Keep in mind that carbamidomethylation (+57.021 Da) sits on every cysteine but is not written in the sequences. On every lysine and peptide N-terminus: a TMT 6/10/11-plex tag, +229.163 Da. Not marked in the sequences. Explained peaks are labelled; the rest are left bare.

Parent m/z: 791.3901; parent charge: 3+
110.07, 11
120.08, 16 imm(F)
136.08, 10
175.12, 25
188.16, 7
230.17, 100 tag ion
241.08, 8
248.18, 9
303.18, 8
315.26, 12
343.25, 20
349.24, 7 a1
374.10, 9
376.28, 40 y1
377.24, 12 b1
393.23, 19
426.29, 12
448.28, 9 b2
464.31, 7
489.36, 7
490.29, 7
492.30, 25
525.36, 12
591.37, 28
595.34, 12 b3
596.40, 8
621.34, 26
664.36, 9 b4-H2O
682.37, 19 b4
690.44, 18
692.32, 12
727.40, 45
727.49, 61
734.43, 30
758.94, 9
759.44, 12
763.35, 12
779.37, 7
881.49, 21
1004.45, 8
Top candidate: FAFSPLSEEEEEDEQK
Confidence: fairly high, 90%
Theoretical neutral mass: 2371.1473 Da | Error: +0.5 ppm | Backbone bonds with an ion: 5 of 15 | Residues whose order the peaks leave open: P5-Q15
Likely also present: YVELFLNSTAGASGGAYEHR (3+, m/z 791.07): y1 = 175.12 | b2 = 492.30 | b3 = 621.34 | b4 = 734.43 | b5 = 881.49 | y10 = 1004.45

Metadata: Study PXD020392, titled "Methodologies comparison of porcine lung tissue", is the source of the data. Taxon: Sus scrofa domesticus. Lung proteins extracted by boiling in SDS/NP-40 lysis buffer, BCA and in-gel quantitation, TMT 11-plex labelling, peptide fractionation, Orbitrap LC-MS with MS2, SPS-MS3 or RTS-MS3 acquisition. Sample details: material: lung tissue; tmt mix: control and hydrogen sulfide inhalation lung samples; fraction: fraction 4. enzyme=trypsin. Instrument: Orbitrap Fusion Lumos, HCD.